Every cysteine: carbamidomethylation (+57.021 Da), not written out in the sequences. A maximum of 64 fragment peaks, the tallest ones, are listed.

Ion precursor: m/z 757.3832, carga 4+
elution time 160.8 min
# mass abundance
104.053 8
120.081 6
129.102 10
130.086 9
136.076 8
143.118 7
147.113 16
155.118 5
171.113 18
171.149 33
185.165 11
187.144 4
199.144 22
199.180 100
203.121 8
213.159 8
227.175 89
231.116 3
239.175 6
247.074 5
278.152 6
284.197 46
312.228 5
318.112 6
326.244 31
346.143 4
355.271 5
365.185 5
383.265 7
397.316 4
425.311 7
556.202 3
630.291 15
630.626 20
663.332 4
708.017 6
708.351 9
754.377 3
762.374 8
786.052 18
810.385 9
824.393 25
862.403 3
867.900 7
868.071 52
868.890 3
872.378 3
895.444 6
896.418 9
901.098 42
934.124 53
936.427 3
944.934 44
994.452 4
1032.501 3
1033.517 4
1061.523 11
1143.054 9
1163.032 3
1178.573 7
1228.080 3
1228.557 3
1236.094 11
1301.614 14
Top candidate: IIVVMDAYGSELVERGQRCGVEVTSMK, high, 90%
Mods: only the fixed ones
Monoisotopic mass: 3025.5035 Da
Error: +0.1 ppm
Cleavages seen: 12 of 26
Protein: Long-chain-fatty-acid--CoA ligase 1 (ACSL1, P33121)
Residues: 223-249
Species: Homo sapiens
Neutral mass: 3025.504 Da
Fragment annotation:
  104.053 M immonium
  129.102 y1-H2O
  130.086 y1-NH3
  136.076 Y immonium
  147.113 y1
  171.149 internal VV-CO
  185.165 internal IV-CO
  199.144 internal VV
  199.180 a2
  203.121 internal VM-CO
  213.159 internal IV
  227.175 b2
  231.116 internal VM
  247.074 internal MD
  278.152 y2
  312.228 internal IVV
  318.112 internal MDA
  326.244 b3
  346.143 internal VMD
  365.185 y3
  397.316 a4
  425.311 b4
  708.017 y19^3
  708.351 y19^3 iso1
  754.377 y13^2
  762.374 y20^3
  786.052 y21^3
  810.385 y14-NH3^2
  824.393 y22^3
  868.071 y23^3
  901.098 y24^3
  934.124 y25^3
  1061.523 y19^2
  1143.054 y20^2
  1178.573 b11
  1236.094 y22^2
  1301.614 y23^2

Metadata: Organism of origin: Homo sapiens. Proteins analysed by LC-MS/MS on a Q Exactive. Recorded for this sample: method: Q Exactive, LC-MS/MS. Protease: trypsin. MS/MS fragmentation: HCD.